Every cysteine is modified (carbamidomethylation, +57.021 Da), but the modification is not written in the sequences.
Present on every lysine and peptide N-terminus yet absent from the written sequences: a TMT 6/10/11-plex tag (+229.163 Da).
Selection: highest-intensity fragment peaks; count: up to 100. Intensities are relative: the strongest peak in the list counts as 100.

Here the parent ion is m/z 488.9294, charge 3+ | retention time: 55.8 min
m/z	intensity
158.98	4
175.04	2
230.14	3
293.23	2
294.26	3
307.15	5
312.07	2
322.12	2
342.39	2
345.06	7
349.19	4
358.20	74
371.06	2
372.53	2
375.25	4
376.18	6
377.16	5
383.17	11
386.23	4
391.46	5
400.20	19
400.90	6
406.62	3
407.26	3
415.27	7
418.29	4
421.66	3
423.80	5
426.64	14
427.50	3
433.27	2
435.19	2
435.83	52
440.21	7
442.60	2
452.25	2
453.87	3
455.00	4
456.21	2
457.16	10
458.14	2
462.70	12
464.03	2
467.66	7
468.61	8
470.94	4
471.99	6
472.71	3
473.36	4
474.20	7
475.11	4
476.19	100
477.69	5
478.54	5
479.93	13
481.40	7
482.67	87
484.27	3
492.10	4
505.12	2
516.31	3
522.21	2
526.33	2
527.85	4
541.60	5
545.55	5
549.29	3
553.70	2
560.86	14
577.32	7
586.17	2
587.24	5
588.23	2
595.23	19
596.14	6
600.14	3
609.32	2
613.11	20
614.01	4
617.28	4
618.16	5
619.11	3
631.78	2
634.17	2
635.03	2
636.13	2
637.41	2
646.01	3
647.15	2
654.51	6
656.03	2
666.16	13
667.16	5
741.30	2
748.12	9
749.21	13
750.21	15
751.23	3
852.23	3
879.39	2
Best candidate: DMHWALVAHR
Match probability: 0.99
Molecular formula: C63[13C]4H102N19[15N]O15S
Calculated monoisotopic mass: 1463.7659 Da
Error: +0.3 ppm
Matched intensity: 48%
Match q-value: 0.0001
Taxon: Mus musculus
Observed mass: 1463.766 Da
Assignments: 312.07 = y_2, 383.17 = y_3, 595.23 = y_5, 666.16 = y_6, 560.86 = y_9(2+), 345.06 = b_1, 476.19 = b_2, 613.11 = b_3, 400.20 = b_4(2+), 435.83 = b_5(2+), 426.64 = y_7(2+) or b_5-H2O(2+), 482.67 = precursor-H2O(3+), 158.98 = Imm-W, 596.14 = y_5 isotope, 614.01 = b_3 isotope, 667.16 = y_6 isotope

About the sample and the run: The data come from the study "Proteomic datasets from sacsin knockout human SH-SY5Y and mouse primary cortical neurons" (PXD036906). The sample analysed here came from Mus musculus. The study asks how loss of sacsin, the protein mutated in the inherited cerebellar ataxia ARSACS, causes cellular deficits. Sacsin knockout and wild type human SH-SY5Y cells and mouse primary cortical neurons were profiled by proteome, phosphoproteome, kinome and surfaceome analyses. The single run here is a TMT-multiplexed primary neuron proteome search result that combines both genotypes. The protease used was trypsin. Fragmentation technique: CID. The fragment scans are low resolution (about ±0.5 m/z).